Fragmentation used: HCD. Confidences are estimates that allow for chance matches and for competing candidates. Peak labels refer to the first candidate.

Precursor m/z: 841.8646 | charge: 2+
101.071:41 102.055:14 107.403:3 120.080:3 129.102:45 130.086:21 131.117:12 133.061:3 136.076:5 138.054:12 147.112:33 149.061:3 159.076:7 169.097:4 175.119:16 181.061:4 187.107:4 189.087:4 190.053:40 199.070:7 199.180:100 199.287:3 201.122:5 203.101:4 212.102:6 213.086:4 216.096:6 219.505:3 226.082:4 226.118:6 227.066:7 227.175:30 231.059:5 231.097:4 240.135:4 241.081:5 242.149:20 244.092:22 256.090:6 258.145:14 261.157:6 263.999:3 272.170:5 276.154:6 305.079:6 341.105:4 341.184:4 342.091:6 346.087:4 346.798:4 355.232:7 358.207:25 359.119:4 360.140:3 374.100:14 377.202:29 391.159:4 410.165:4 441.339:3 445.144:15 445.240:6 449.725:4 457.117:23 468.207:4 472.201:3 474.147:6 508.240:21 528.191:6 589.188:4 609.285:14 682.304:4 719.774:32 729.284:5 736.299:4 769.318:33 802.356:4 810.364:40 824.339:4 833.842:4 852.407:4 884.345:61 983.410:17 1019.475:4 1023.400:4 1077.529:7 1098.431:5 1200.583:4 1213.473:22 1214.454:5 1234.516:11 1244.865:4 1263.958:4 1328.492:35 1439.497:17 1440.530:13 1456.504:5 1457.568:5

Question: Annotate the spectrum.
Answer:
147.112  y1 +K
276.154  y2 +E
377.202  y3 +T
508.240  y4 +M
609.285  y5 +T
769.318  y6 +C(+57.02)
884.345  y7 +D
983.410  y8 +V
1098.431  y9 +D
1213.473  y10 +D
1328.492  y11 +D
227.175  b2 +IL
355.232  b3 +Q
129.102  y1-H2O
130.086  y1-NH3
258.145  y2-H2O
719.774  y12-H2O++
682.304  b6-H2O
199.180  a2
203.101  int. TE-CO
213.086  int. TE-H2O
216.096  int. QD-CO
231.059  int. DD
231.097  int. TE
242.149  int. LQ
244.092  int. QD
346.087  int. DDD
359.119  int. QDD
472.201  int. LQDD
474.147  int. QDDD
101.071  imm(Q)
102.055  imm(E)

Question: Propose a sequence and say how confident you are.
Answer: ILQDDDVDC(+57.02)TMTEK
Confidence: secure, 99%

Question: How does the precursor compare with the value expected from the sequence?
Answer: Error in ppm: -1.7 (calculated m/z 841.8660).